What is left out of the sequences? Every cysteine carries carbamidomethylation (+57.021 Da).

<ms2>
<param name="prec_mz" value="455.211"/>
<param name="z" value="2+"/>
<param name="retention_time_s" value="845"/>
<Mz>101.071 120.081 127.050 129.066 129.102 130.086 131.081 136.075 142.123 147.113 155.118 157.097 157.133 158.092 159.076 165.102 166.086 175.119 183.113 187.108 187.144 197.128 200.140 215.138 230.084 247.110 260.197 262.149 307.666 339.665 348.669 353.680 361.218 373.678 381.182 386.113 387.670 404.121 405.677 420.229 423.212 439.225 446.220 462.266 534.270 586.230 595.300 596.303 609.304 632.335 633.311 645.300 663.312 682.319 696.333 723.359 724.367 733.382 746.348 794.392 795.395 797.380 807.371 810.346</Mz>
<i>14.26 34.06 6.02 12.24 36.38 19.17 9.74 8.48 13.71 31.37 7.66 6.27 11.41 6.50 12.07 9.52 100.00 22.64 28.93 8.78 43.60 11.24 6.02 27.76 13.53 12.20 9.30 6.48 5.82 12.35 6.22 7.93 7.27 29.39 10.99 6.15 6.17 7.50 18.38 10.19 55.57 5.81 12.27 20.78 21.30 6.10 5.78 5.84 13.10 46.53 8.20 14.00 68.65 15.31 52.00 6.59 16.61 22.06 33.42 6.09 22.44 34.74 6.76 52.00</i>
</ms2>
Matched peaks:
147.113  y1 +K
260.197  y2 +L
420.229  y3 +C
534.270  y4 +N
663.312  y5 +E
810.346  y6 +M[+15.9949]
405.677  y6++
247.110  b2 +VM[+15.9949]
129.102  y1-H2O
130.086  y1-NH3
645.300  y5-H2O
746.348  y6-CH4SO
373.678  y6-CH4SO++
183.113  b2-CH4SO
586.230  b5-CH4SO
423.212  prec-CH4SO++
386.113  internal ENC-H2O
404.121  internal ENC
Plausible peptides:
- VM[+15.9949]ENCLK (confidence 99%)
Modified residues: oxidation on M2
Molecular formula: C36H64N10O13S2
Calculated monoisotopic mass: 908.4096 Da
Cleavages seen: 6 of 6
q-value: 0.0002
Protein match: NAD-dependent epimerase/dehydratase domain-containing protein (AXG93_464s1100, A0A176WQI7)
Species: Marchantia polymorpha
Measured neutral mass: 908.407 Da
Likely interfering peptide: ITSM[+15.9949]TVSR, charge 2, m/z 455.74; its peaks: y1 175.119, b2 215.138, y2 262.149, y3 361.218, y4 462.266, y5 609.304, y6 696.333, y7 797.380

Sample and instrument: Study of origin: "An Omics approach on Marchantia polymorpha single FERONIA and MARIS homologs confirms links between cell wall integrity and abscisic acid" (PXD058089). Organism of origin: Marchantia polymorpha. Sample conditions: run type: fraction series; material: thallus with rhizoids; pooled conditions: Tak-1, Tak-2, Mpfer-1, Mpmri-1; extract: strong cation exchange fractionation; fraction: SCX fraction 5. The peptides come from proteins digested with trypsin. Instrument and fragmentation method: Q Exactive Plus, HCD.